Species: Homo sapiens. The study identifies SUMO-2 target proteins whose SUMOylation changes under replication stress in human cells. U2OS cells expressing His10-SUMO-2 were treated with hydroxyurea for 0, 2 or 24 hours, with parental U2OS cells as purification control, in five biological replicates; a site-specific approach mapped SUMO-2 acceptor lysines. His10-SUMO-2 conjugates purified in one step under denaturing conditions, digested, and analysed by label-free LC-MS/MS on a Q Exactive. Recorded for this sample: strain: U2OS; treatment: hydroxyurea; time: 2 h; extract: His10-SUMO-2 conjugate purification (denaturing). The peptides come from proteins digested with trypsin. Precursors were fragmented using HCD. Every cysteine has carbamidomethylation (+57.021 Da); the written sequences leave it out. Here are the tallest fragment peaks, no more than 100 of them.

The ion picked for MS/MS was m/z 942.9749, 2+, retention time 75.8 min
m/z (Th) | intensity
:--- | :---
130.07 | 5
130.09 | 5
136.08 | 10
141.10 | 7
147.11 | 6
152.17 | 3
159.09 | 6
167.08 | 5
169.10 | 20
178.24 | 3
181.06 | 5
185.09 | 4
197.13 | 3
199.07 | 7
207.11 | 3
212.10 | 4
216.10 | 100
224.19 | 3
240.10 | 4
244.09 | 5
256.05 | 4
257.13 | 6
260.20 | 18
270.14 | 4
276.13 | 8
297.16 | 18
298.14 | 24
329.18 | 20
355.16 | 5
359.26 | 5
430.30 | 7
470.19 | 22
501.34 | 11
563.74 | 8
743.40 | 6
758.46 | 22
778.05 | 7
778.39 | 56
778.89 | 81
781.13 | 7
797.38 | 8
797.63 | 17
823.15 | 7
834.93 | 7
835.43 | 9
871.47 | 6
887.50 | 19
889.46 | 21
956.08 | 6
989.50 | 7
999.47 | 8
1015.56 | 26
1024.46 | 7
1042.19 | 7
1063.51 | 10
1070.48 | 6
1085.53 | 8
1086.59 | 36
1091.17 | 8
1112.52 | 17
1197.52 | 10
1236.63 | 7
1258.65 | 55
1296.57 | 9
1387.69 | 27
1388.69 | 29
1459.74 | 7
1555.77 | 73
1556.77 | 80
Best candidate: SQLPAEGDAGAEWAAAVLK isolated at M+1, fairly high, 90%
PTMs: none | Molecular formula: C83H130N22O28 | From protein: Mediator of DNA damage checkpoint protein 1 (MDC1, Q14676) | Residues: 598-616 | Organism: Homo sapiens | Neutral mass: 1883.935 Da (M+1 peak)
Ions assigned: 130.09 y1-NH3, 141.10 internal PA-CO, 147.11 y1, 159.09 imm. W, 169.10 internal PA, 199.07 b2-NH3, 216.10 b2, 244.09 internal GDA, 260.20 y2, 298.14 internal PAE, 329.18 b3, 355.16 internal PAEG, 359.26 y3, 430.30 y4, 470.19 internal PAEGD, 501.34 y5, 758.46 y7, 778.39 y16²⁺, 778.89 y16²⁺ M+1, 834.93 y17²⁺, 835.43 y17²⁺ M+1, 887.50 y8, 1015.56 y10, 1086.59 y11, 1258.65 y13, 1387.69 y14, 1388.69 y14 M+1, 1555.77 y16, 1556.77 y16 M+1